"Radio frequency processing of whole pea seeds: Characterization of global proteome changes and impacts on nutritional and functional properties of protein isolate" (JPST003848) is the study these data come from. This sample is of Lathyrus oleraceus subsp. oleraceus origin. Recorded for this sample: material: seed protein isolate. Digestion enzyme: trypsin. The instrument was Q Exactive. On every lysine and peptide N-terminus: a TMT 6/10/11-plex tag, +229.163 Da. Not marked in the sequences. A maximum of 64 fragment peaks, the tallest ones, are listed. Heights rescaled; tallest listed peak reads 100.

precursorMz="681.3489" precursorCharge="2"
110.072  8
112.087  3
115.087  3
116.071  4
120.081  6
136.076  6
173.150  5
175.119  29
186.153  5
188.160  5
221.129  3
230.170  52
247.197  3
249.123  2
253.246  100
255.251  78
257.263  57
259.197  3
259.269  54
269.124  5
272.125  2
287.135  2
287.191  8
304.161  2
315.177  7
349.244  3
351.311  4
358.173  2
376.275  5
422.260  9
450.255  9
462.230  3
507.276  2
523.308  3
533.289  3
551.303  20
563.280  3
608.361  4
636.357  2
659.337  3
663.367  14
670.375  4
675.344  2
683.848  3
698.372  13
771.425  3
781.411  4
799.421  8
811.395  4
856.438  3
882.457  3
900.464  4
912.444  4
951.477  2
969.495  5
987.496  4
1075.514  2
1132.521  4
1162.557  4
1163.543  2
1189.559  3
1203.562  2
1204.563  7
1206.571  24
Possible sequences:
1) GYTFTTSAER | 99%
Modified residues: only the fixed ones | Chemical formula: C57[13C]4H93N14[15N]O20 | Mass error: +0.5 ppm | Bond coverage: 9 of 9 | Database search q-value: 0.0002 | Stretches of unproven order: none
Fragment annotation: y1 = 175.12; y2 = 304.16; y4 = 462.23; y5 = 563.28; y7 = 811.40; y8 = 912.44; y9 = 1075.51; b1 = 287.19; b2 = 450.26; b3 = 551.30; b4 = 698.37; b5 = 799.42; b6 = 900.46; b7 = 987.50; y2-NH3 = 287.14; y3-NH3 = 358.17; b3-H2O = 533.29; b5-H2O = 781.41; b6-H2O = 882.46; b7-H2O = 969.50; a1 = 259.20; a2 = 422.26; a3 = 523.31; a4 = 670.38; a5 = 771.43; imm. R-NH3 = 112.09; imm. F = 120.08; imm. Y = 136.08; cleaved tag = 230.17